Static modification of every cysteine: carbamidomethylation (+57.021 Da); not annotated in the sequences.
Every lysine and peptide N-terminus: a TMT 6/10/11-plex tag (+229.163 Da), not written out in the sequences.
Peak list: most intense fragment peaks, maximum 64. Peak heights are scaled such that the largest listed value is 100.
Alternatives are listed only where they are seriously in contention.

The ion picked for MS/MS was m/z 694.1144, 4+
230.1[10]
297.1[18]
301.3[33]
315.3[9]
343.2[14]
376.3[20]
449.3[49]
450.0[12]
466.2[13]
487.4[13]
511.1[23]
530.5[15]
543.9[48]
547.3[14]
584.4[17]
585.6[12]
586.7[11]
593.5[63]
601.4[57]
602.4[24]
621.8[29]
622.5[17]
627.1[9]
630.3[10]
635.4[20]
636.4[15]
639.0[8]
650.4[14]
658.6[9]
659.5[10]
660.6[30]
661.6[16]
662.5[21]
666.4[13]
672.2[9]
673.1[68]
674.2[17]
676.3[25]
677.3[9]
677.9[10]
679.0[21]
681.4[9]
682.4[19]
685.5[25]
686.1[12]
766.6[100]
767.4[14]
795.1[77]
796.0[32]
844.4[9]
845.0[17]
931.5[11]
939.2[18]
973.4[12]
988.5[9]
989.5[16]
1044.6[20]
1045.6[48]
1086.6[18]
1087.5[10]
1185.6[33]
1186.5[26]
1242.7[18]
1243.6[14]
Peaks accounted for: y1 376.3; y3 601.4; y6^2 449.3; y8^2 547.3; y10^2 660.6; y12^2 766.6; y13^2 795.1; b7 973.4; b8 1086.6; b8^2 543.9; b9 1185.6; b9^2 593.5; b10 1242.7; b16^2 939.2; y3-17 584.4; y3^2 or b4^2 301.3; b2 or y2-17 487.4; b6 or y14^2 844.4; y3 iso1 602.4; b8 iso1 1087.5; b9 iso1 1186.5; b10 iso1 1243.6
Assignment: EQGGNEELVGPDPEPVPAQPQK
Reliability: very strong, 99%
Mods: only the fixed ones; Molecular formula: C115[13C]8H195N29[15N]2O41; Monoisotopic mass: 2772.4336 Da; Error: -1.8 ppm; Precursor neutral mass: 2772.428 Da

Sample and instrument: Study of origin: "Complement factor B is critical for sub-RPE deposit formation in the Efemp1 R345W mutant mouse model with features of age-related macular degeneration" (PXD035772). Source species: Mus musculus. Digestion enzyme: trypsin. Fragment spectra were generated by CID and measured on Orbitrap Fusion Lumos. Low-resolution MS/MS; allow 0.5 m/z on fragment masses.